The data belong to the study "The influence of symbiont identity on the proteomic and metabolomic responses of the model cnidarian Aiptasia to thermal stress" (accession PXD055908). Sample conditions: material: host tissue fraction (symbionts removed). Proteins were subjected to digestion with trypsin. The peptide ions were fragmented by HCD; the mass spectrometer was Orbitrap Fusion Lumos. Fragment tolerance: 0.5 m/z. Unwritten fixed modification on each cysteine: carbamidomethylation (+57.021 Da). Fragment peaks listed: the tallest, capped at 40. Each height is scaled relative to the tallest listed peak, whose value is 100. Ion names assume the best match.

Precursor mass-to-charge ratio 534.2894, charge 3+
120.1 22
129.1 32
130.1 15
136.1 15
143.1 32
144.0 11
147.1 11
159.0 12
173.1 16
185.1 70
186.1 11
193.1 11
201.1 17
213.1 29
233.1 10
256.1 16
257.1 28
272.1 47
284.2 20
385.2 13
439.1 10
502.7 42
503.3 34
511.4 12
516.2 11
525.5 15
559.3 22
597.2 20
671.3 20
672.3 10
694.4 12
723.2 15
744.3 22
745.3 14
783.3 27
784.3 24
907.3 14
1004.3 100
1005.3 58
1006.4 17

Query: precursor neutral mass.
In daltons, 1599.846, from (m/z − 1.00728) × 3.

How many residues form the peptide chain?
14 residues long.

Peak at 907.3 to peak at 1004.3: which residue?
The gap is 97.0, which matches proline (P), residue mass 97.1.

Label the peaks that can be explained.
1004.3 y8, 185.1 a2, 1005.3 y8 M+1, 272.1 y2, 502.7 y8++ or b9++, 213.1 b2, 120.1 Imm-F, 559.3 y9++, 744.3 y6, 597.2 y5 or b6, 284.2 b3, 256.1 a3, 136.1 Imm-Y, 907.3 y7, 745.3 y6 M+1, 694.4 b7

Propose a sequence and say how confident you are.
VIAAELPYFTSHPR (99%)

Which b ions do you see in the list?
b2, b3 and b7.

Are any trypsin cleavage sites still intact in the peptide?
Zero missed sites.

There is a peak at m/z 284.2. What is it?
mz=284.2; ion=b3; description=the first 3 residues (VIA), charge 1+